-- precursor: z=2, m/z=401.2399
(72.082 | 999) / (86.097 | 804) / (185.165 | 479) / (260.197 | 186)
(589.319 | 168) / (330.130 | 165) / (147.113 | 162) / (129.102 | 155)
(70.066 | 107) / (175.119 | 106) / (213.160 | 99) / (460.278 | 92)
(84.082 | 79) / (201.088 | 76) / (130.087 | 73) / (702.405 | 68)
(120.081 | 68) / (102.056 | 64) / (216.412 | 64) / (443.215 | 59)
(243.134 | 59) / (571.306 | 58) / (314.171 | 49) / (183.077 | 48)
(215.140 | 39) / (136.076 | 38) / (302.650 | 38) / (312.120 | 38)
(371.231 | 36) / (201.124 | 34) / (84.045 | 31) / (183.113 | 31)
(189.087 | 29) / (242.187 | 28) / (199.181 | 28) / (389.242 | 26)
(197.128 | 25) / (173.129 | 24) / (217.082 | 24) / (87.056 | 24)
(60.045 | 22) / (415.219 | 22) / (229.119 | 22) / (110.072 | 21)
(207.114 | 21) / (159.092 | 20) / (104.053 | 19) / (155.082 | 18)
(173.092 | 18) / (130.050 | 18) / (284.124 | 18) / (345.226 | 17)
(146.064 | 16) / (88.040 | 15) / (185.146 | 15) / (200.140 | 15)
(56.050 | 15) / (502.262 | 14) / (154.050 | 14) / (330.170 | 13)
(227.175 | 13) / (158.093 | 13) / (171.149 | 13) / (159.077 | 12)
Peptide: VLEAEIK [high]
Mods: none | Elemental formula: C36H64N8O12 | Calculated monoisotopic mass: 800.4644 Da | Explained intensity: 80% | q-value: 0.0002 | Species: Echinococcus multilocularis | Observed mass: 800.465 Da
Peak identities: y1+ +K at 147.113, y2+ +I at 260.197, y3+ +E at 389.242, y4+ +A at 460.278, y5+ +E at 589.319, y6+ +L at 702.405, b2+ +VL at 213.160, y1-H2O+ at 129.102, y1-NH3+ at 130.087, y2-H2O+ at 242.187, y3-H2O+ at 371.231, y5-H2O+ at 571.306, a2+ at 185.165, int. EA-CO at 173.092, int. EA-H2O at 183.077, int. EA at 201.088, int. LE-CO at 215.140, int. LE at 243.134, int. EAE-H2O at 312.120, int. LEA at 314.171, int. EAE at 330.130, int. LEAE at 443.215, imm V at 72.082, imm E-H2O at 84.045, imm K-NH3 at 84.082, imm L/I at 86.097, imm E at 102.056

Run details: The sample material stems from Echinococcus multilocularis. Sample conditions: material: metacestode vesicle tissue; method: nanoLC C18, Q Exactive, data-dependent label-free. Cleaved with trypsin. The data were collected using HCD fragmentation.